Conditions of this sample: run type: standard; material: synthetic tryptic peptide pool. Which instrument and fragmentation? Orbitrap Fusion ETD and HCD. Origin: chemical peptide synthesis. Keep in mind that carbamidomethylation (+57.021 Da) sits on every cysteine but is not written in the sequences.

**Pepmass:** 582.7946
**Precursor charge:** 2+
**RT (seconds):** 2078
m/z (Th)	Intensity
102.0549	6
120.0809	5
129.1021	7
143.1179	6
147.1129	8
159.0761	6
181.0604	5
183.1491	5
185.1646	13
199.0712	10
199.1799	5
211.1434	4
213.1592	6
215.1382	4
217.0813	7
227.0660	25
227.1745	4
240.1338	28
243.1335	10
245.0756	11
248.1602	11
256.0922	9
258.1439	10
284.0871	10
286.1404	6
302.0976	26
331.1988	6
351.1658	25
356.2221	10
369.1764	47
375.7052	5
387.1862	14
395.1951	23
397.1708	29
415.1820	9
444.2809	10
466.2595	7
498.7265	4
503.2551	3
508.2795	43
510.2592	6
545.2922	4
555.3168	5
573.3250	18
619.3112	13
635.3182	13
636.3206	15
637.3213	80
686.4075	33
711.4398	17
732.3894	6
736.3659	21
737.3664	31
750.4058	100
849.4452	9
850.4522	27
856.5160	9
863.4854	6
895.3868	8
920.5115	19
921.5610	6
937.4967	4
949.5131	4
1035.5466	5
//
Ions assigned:
a1 102.0549
y1-H2O 129.1021
y1 147.1129
LL-CO internal 199.1799
LE-CO internal 215.1382
a2 217.0813
b2-H2O 227.0660
LL internal 227.1745
LE internal 243.1335
b2 245.0756
y2 248.1602
b3-H2O 284.0871
DGL internal 286.1404
b3 302.0976
y3-CH4SO 331.1988
LLE internal 356.2221
y6^2 375.7052
a4 387.1862
y3 395.1951
b4-H2O 397.1708
b4 415.1820
y4-CH4SO 444.2809
LEIM[+15.9949] internal 503.2551
y4 508.2795
b5-H2O 510.2592
y5-CH4SO 573.3250
y5-H2O 619.3112
y5 637.3213
y6-CH4SO 686.4075
y6-H2O 732.3894
y6 750.4058
y8-CH4SO 856.5160
y7 863.4854
y8 920.5115
y9 1035.5466
What it could be: {"EDGLLEIM[+15.9949]TK": 0.99}
Modifications: oxidation on M8
Calculated mass: 1163.5744 Da
Intensity explained: 62%
Precursor neutral mass: 1163.575 Da
Order taken from the database: none